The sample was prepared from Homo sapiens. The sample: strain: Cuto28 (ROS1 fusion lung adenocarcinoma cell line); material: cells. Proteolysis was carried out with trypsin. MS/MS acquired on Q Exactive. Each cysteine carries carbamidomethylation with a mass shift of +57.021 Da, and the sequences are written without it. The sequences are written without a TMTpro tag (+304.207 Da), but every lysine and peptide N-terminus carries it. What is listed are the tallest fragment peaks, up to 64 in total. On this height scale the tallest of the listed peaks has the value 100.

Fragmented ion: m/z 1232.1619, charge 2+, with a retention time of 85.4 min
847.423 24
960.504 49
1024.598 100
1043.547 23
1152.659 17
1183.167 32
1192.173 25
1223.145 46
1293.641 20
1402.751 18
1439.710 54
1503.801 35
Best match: Y[+79.9663]VSLITSYQPFSLEK
Confidence in the match: 90%
PTMs: phosphorylation on Y1; Monoisotopic mass: 2462.2995 Da; Precursor error: +3.9 ppm; Explained intensity: 94%; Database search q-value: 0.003; Order not shown by the fragments: Y1-L4, S7-Y8, P10-K15
Peak identities: b4 (847.423); b5 (960.504); y6 (1024.598); b6-H2O (1043.547); y7 (1152.659); precursor-H3PO4^2+ (1183.167); precursor-H2O^2+ (1223.145); b8-H2O (1293.641); y9 (1402.751); b9 (1439.710); y10 (1503.801)